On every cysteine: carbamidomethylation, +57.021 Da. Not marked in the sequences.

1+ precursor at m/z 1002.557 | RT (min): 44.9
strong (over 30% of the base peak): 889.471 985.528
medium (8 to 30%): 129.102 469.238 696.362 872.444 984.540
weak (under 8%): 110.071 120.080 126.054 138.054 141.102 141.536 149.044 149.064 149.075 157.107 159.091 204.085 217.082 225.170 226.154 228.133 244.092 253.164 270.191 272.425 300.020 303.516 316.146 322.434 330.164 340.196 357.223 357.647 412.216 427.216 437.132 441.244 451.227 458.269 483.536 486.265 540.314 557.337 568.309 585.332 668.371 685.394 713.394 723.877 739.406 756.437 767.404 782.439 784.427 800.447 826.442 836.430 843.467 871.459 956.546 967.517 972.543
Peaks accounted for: none made
Candidates: none found

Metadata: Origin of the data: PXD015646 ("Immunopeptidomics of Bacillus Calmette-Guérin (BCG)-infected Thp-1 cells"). Sample details: organism: Homo sapiens infected with Mycobacterium bovis BCG; strain: THP-1; material: macrophage-like cells (PMA-differentiated); treatment: infection with BCG-GFP; extract: HLA class I-bound peptides (W6/32 immunoprecipitation); fraction: pooled even HPLC fractions. Data were acquired on peptides that had not been treated with a protease. Acquisition instrument: Orbitrap Fusion Lumos.